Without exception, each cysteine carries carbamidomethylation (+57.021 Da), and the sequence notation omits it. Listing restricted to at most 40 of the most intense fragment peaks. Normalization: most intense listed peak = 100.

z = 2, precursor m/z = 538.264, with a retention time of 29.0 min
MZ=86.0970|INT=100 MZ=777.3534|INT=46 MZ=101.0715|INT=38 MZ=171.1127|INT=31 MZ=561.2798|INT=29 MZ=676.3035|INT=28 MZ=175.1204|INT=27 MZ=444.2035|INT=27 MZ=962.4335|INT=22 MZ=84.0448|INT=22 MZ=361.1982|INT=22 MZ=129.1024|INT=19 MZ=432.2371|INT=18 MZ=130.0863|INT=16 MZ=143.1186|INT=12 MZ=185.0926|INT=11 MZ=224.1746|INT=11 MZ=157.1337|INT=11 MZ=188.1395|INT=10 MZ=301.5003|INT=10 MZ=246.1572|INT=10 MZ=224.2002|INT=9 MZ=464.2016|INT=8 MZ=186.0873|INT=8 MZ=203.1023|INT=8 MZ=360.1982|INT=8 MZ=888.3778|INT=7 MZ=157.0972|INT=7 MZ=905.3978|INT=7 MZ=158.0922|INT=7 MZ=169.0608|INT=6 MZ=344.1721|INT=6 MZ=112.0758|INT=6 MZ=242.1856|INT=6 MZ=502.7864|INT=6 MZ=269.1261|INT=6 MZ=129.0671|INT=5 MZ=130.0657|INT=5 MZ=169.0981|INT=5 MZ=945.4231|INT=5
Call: LGQTDEAWR (high)
Mods: none; Elemental formula: C46H70N14O16; Theoretical neutral mass: 1074.5094 Da; Share of listed intensity explained: 71%; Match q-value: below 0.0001; Residues whose order the peaks leave open: none
What each peak is: [(84.04, "imm. E-18"), (86.10, "imm. L/I"), (101.07, "imm. Q"), (143.12, "a2"), (158.09, "y1-17"), (171.11, "b2"), (175.12, "y1"), (186.09, "internal GQ"), (344.17, "y2-17"), (361.20, "y2"), (432.24, "y3"), (444.20, "y7-18^2"), (561.28, "y4"), (676.30, "y5"), (777.35, "y6"), (888.38, "y7-17"), (905.40, "y7"), (962.43, "y8")]

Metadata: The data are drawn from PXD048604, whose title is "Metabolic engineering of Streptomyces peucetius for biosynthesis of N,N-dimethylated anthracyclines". The sample was obtained from Streptomyces peucetius subsp. caesius. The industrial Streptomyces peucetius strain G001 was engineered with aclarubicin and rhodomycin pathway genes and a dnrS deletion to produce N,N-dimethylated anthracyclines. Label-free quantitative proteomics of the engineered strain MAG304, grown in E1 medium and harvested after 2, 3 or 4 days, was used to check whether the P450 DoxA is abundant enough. The proteins had been digested by trypsin. MS2 spectra: HCD, acquired on Q Exactive HF.